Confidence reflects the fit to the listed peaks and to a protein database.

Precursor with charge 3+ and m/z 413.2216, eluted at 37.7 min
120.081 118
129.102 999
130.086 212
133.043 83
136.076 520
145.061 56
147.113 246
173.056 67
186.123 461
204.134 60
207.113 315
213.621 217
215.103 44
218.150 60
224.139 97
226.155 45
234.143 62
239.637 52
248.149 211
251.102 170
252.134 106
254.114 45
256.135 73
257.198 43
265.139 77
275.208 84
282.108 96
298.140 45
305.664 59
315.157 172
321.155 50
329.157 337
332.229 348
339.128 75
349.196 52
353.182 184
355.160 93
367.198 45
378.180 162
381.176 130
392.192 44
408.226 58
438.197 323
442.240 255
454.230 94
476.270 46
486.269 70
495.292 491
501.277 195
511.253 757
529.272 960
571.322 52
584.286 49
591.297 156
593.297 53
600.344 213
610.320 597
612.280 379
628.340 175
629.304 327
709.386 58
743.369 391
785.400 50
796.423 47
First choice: [Carbamyl]-ERLSVDYGKK (80%)
Observed mass: 1236.643 Da
Peak assignments:
129.102 → y1-H2O
529.272 → b4
610.320 → y5
136.076 → immonium Y
495.292 → y4
186.123 → int GK
743.369 → b6
332.229 → y3
329.157 → b2
442.240 → b3
147.113 → y1
600.344 → a5
130.086 → y1-NH3
248.149 → y4^2
501.277 → a4
628.340 → b5
275.208 → y2
265.139 → b4^2
256.135 → b4-H2O^2
173.056 → b1
305.664 → y5^2
709.386 → y6
145.061 → a1
593.297 → y5-NH3
239.637 → y4-NH3^2
796.423 → y7
215.103 → int VD
257.198 → y2-H2O

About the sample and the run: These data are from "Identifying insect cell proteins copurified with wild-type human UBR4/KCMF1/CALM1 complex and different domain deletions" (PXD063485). Organism(s): Trichoplusia ni. Human UBR4/KCMF1/CALM1 E4 ubiquitin ligase complexes (wild type and deletions of the KCMF1 ZZ-DZB domain, the UBR4 BS2 domain or the UBR4 UBL domain) were purified from insect cells. LC-MS identified insect proteins that copurify with the complexes, looking for proteins lost on domain deletion. Digests with three proteases were used to map the native N-termini of the copurified proteins. Each run is a combined search result covering several complex variants. Protease for the digest: trypsin. Data were collected with HCD fragmentation on Orbitrap Exploris 480.